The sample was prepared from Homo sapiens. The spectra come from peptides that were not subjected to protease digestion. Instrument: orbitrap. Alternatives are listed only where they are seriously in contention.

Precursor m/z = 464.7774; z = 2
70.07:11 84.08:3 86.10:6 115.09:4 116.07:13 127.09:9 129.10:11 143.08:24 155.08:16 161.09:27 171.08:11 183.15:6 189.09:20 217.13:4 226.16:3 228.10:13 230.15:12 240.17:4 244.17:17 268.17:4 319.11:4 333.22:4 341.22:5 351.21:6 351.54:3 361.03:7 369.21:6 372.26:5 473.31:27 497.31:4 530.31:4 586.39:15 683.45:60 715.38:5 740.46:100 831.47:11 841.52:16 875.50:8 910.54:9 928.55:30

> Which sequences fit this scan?
STGPITKPK, high, 99%

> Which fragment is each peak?
740.46	y7
683.45	y6
928.55	parent
473.31	y4
161.09	a2
189.09	b2
244.17	y2
155.08	int(GP)
841.52	y8
586.39	y5
228.10	b3-H2O
230.15	int(TK)
70.07	imm P
171.08	b2-H2O
129.10	y1-H2O
127.09	int(GP-CO)
369.21	int(TGPI)
86.10	imm L/I
372.26	y3
333.22	y6-H2O++
268.17	int(GPI)
84.08	imm K-NH3
226.16	y2-H2O

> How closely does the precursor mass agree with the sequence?
theoretical_mz=464.7767; error=+1.4 ppm.